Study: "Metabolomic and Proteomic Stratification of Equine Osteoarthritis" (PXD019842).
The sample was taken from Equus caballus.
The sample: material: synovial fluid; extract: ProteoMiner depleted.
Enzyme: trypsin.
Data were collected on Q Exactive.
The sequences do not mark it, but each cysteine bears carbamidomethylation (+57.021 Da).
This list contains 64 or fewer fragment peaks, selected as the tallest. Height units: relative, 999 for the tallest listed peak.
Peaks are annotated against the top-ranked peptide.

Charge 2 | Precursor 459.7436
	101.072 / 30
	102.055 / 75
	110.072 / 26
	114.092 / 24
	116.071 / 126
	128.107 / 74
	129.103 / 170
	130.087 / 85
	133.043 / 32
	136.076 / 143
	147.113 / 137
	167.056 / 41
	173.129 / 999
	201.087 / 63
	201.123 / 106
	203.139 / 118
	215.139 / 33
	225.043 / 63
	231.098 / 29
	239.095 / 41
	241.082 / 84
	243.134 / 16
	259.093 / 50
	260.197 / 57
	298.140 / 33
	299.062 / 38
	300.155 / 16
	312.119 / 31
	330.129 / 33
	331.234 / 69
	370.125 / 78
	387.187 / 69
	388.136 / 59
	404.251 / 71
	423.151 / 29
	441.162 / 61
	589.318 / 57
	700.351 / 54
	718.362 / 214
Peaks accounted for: [(147.113, "y_1"), (260.197, "y_2"), (331.234, "y_3"), (589.318, "y_5"), (718.362, "y_6"), (201.123, "b_2"), (129.103, "y_1-H2O"), (130.087, "y_1-NH3"), (700.351, "y_6-H2O"), (173.129, "a_2"), (201.087, "int(EA)"), (215.139, "int(LE-CO)"), (231.098, "int(EE-CO)"), (241.082, "int(EE-H2O)"), (243.134, "int(LE)"), (259.093, "int(EE)"), (312.119, "int(EEA-H2O)"), (330.129, "int(EEA)"), (370.125, "int(EEE-H2O)"), (388.136, "int(EEE)"), (102.055, "E immonium")]
Matches:
- SLEEEAIK [near certain, 99%]
Mods: none
Elemental formula: C39H67N9O16
Explained intensity: 71%
Backbone bonds with an ion: 5 of 7
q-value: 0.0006
Source protein: Alpha-2-macroglobulin (A2M, F6QAD8)
Protein positions: 1164-1171
Taxon: Equus caballus
Order not fixed by the main ion series: S1-L2